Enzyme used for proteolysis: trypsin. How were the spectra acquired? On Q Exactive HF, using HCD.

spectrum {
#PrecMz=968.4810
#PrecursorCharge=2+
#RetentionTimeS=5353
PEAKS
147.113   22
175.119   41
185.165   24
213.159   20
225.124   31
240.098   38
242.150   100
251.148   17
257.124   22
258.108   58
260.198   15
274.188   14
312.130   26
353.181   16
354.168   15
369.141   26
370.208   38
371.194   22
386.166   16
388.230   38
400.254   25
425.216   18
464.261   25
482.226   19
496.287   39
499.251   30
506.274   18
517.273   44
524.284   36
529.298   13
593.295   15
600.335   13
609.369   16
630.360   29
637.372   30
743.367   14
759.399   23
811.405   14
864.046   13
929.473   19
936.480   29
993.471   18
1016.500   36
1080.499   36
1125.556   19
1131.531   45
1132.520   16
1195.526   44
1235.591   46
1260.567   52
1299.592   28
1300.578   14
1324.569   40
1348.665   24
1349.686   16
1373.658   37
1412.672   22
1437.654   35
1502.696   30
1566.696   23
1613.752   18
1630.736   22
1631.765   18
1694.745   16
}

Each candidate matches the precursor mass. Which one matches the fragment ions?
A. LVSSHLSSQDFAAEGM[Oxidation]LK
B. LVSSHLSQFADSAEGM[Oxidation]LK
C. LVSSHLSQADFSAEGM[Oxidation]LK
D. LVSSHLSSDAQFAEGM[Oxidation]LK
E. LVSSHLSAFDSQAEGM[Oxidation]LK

Pick D, LVSSHLSSDAQFAEGM[Oxidation]LK.

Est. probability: 99%
Peak identities:
* 147.113 = y1
* 260.198 = y2
* 464.261 = y4
* 593.295 = y5
* 811.405 = y7
* 1299.592 = y12
* 1412.672 = y13
* 213.159 = b2
* 524.284 = b5
* 637.372 = b6
* 499.251 = b10²⁺
* 1125.556 = b11
* 400.254 = y4-CH4SO
* 529.298 = y5-CH4SO
* 600.335 = y6-CH4SO
* 993.471 = y9-NH3
* 1195.526 = y11-NH3
* 1235.591 = y12-CH4SO
* 506.274 = b5-H2O
* 185.165 = a2
* 496.287 = a5
* 609.369 = a6
* 936.480 = parent-CH4SO²⁺
* 240.098 = internal-AEG-H2O
* 258.108 = internal-AEG
* 312.130 = internal-SSH
* 425.216 = internal-SSHL
Likely also present: IQQELEDSSM[Oxidation]ELENVR (2+), giving y1 175.119, b2 242.150, y2 274.188, b3 370.208, y3 388.230, y4 517.273, y5 630.360, y6 759.399, y9 1080.499, y11 1324.569, y12 1437.654, y13 1566.696